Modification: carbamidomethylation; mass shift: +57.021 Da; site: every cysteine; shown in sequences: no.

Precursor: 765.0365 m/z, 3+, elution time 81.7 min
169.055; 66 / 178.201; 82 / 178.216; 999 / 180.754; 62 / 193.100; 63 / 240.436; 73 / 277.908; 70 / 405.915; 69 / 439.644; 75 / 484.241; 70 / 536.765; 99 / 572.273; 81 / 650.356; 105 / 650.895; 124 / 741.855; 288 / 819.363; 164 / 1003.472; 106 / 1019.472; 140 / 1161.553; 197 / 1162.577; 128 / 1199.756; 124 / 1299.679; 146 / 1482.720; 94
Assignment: DRPSFSEIASALGDSTVDSK[+114.0429]P (about even, 60%)
Peak identities: 1019.472: y_9, 819.363: b_7, 1003.472: b_9 +IA, 1161.553: b_11 +SA, 536.765: b_10-H2O++, 572.273: b_11-H2O++

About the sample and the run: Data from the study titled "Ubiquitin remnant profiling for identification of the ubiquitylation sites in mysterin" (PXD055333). Organism: Homo sapiens. The proteins underwent trypsin digestion. Mass spectrometer Orbitrap Fusion Lumos, fragmentation HCD.